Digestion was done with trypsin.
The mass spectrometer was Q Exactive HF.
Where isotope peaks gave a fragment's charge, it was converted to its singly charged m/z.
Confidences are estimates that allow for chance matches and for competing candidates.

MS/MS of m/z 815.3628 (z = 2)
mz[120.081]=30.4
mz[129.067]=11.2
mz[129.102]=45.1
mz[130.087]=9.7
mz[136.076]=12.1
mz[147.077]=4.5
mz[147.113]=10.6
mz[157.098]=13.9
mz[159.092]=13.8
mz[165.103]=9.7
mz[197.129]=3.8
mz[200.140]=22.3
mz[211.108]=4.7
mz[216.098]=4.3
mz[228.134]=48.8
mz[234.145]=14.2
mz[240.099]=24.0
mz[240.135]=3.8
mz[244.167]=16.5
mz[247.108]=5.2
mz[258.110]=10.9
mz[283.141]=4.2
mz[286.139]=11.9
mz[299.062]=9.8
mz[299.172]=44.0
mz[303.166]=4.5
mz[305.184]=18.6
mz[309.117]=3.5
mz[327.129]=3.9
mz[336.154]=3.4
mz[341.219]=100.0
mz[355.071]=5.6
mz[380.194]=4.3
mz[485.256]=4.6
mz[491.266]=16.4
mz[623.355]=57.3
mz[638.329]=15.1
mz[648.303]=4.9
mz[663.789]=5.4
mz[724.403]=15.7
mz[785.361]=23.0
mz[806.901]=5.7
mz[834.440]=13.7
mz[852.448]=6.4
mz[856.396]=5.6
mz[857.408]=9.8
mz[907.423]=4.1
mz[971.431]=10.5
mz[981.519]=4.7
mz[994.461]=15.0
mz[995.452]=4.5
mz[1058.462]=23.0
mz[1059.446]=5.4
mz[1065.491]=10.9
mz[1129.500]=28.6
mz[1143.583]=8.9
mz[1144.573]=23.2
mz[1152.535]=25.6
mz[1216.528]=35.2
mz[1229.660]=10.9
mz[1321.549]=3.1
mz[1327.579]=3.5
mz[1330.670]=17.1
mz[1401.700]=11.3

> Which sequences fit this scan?
1. GVEQSASDAM(ox)FWASK (99%)

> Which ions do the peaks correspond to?
147.113 (y1); 234.145 (y2); 305.184 (y3); 491.266 (y4); 638.329 (y5); 785.361 (y6); 856.396 (y7); 971.431 (y8); 1058.462 (y9); 1129.500 (y10); 1216.528 (y11); 157.098 (b2); 286.139 (b3); 130.087 (y1-NH3); 994.461 (y9-CH4SO); 1152.535 (y11-CH4SO); 1327.579 (y12-NH3); 663.789 (y12-H2O^2); 129.102 (a2); 120.081 (imm(F)); 159.092 (imm(W))

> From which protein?
Uncharacterized protein (SMACR_04318, A0A8S9A2J1), residues 128 to 142.

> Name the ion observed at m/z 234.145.
For m/z 234.145, the assignment is y2: the last 2 residues (SK), charge 1+.